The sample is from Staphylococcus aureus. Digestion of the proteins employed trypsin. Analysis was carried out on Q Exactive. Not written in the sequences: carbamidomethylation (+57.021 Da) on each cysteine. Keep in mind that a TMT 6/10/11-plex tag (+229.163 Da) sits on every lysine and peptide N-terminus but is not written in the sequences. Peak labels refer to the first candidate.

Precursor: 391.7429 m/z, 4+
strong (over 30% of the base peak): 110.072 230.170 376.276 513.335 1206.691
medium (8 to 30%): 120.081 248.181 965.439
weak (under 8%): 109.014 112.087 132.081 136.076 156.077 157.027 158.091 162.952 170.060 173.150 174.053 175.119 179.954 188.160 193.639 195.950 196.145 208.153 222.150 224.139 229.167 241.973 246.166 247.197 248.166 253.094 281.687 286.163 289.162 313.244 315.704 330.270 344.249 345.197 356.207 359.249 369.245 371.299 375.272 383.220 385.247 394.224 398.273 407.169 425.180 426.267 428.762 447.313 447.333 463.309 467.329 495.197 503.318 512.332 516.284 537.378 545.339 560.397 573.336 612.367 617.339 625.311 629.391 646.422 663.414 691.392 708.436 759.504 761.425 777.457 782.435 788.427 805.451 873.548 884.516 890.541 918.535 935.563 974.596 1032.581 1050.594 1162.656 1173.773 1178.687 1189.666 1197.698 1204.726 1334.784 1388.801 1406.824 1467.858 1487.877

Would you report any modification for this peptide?
No, none to report.

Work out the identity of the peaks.
y1 +K = 376.276, y3 +NR = 646.422, y4 +I = 759.504, y5 +N = 873.548, y6 +T = 974.596, y8 +GF = 1178.687, b1^2 +R = 193.639, b2^2 +G = 222.150, b5 +FTN = 805.451, b6 +I = 918.535, b7 +N = 1032.581, y1-NH3 = 359.249, y3-NH3 = 629.391, y5-NH3^2 = 428.762, b2-NH3 = 426.267, b3-NH3 = 573.336, b5-NH3 = 788.427, b5-H2O^2 = 394.224, a5 = 777.457, a6 = 890.541, immonium R-NH3 = 112.087, immonium F = 120.081, intact tag = 230.170

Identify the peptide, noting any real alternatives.
RGFTNINRK
Posterior probability: 0.99
Runners-up: none

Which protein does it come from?
Large ribosomal subunit protein uL15 (rplO, P0A0F5), residues 64 to 72.

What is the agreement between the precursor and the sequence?
From the calculated m/z, 391.7425, an error of +0.9 ppm follows.

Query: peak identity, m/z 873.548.
m/z 873.548 corresponds to y5, i.e. the last 5 residues (NINRK), charge 1+.

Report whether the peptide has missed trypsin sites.
Number missed: 2, directly after R1 and R8.